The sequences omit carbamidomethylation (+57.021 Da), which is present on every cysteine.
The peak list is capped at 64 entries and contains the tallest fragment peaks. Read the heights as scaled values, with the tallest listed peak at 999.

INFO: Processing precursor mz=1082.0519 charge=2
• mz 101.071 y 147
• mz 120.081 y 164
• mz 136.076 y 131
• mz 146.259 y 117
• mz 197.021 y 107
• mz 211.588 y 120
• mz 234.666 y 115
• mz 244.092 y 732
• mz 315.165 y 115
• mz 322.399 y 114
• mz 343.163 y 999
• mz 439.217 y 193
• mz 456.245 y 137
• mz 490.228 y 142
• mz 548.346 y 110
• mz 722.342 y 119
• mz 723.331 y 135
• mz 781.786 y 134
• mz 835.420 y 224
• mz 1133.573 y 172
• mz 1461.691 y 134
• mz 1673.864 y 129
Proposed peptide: QDVIFVADAANAILMSLEDK (90%)
Chemical formula: C95H155N23O32S | Monoisotopic mass: 2162.0929 Da | Precursor error: -1.7 ppm | Explained intensity: 67% | Bonds covered: 6 of 19 | Protein match: HEAT repeat-containing protein 6 (HEATR6, Q6AI08) | Residues: 849-868 | Protein's organism: Homo sapiens | Measured neutral mass: 2162.089 Da | Order taken from the database: Q1-D2, F5-A10, N11-I13, M15-K20
Explained peaks:
- b3, 343.16
- b2, 244.09
- y7, 835.42
- b4-NH3, 439.22
- y10, 1133.57
- immonium F, 120.08
- a1, 101.07
- b4, 456.25
- y6, 722.34
- a3, 315.17

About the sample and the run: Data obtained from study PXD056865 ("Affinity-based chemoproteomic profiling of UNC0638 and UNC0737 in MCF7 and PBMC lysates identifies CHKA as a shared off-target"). Sample origin: Homo sapiens. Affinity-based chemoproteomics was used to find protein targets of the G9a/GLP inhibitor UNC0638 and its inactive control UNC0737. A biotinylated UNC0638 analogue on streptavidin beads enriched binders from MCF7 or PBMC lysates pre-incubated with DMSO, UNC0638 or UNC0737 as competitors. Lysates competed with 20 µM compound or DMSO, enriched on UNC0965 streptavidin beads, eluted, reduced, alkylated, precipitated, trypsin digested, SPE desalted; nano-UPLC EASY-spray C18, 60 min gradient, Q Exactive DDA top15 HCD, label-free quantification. Recorded for this sample: strain: MCF7; material: whole cell lysate; extract: affinity pull-down on immobilised UNC0965 (biotinylated UNC0638). Enzyme: trypsin. The data come from Q Exactive. Where isotope peaks gave a fragment's charge, it was converted to its singly charged m/z.